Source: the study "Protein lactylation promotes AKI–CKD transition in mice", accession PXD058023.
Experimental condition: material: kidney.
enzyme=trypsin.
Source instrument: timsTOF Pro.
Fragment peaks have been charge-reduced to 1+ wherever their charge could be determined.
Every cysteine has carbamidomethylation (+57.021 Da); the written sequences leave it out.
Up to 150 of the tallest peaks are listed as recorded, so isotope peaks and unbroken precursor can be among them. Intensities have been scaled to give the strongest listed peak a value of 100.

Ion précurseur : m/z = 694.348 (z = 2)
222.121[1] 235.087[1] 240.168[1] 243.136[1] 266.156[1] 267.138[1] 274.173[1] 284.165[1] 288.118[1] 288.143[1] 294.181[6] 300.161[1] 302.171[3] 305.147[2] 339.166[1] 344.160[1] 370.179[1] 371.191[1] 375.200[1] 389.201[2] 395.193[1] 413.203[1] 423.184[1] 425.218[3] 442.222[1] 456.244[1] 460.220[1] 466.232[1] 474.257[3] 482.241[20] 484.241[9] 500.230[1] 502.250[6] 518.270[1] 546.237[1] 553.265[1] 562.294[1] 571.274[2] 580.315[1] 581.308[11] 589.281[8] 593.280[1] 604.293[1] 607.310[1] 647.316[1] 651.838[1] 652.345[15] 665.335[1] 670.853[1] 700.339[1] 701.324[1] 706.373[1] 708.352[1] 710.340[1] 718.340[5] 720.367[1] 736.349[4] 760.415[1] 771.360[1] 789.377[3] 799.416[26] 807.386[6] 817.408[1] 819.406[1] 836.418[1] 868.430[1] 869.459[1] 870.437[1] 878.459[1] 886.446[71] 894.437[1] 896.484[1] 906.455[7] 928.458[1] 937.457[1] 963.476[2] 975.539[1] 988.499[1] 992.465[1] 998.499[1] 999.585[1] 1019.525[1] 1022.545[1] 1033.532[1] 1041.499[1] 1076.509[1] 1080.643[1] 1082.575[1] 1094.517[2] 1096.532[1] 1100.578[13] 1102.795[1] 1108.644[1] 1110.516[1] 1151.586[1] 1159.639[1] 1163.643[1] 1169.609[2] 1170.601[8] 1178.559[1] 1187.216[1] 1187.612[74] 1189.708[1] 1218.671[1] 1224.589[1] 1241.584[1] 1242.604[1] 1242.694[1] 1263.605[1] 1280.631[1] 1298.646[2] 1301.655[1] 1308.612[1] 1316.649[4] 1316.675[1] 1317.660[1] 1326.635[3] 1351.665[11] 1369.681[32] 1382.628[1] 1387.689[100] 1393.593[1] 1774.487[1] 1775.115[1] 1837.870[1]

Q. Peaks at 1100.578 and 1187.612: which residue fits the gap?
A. The peaks are 87.034 apart, matching serine (S) with residue mass 87.032.

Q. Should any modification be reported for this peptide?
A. Yes, this peptide carries hydroxyisobutyrylation on K4.

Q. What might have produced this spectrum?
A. AESK(hib)SFAVGMFK (fairly confident, 90%)

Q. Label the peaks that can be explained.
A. {"294.18": "y2", "425.22": "y3", "482.24": "y4", "581.31": "y5", "652.35": "y6", "799.42": "y7", "886.45": "y8", "1100.58": "y9", "1187.61": "y10", "1316.65": "y11", "288.12": "b3", "502.25": "b4", "589.28": "b5", "736.35": "b6", "807.39": "b7", "906.46": "b8", "963.48": "b9", "1094.52": "b10", "1241.58": "b11", "868.43": "y8-H2O", "1082.58": "y9-H2O", "1169.61": "y10-H2O", "1298.65": "y11-H2O", "484.24": "b4-H2O", "571.27": "b5-H2O", "718.34": "b6-H2O", "789.38": "b7-H2O", "395.19": "b7-H2O^2", "1076.51": "b10-H2O", "474.26": "a4", "708.35": "a6", "878.46": "a8", "1387.69": "p", "274.17": "internal SK(hib)-CO", "302.17": "internal SK(hib)", "371.19": "internal SK(hib)S-H2O", "375.20": "internal FAVG", "389.20": "internal SK(hib)S", "1317.66": "y11 iso1"}

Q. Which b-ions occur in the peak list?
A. b3, b4, b5, b6, b7, b8, b9, b10 and b11.

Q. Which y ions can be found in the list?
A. y2, y3, y4, y5, y6, y7, y8, y9, y10 and y11.

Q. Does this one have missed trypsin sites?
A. None.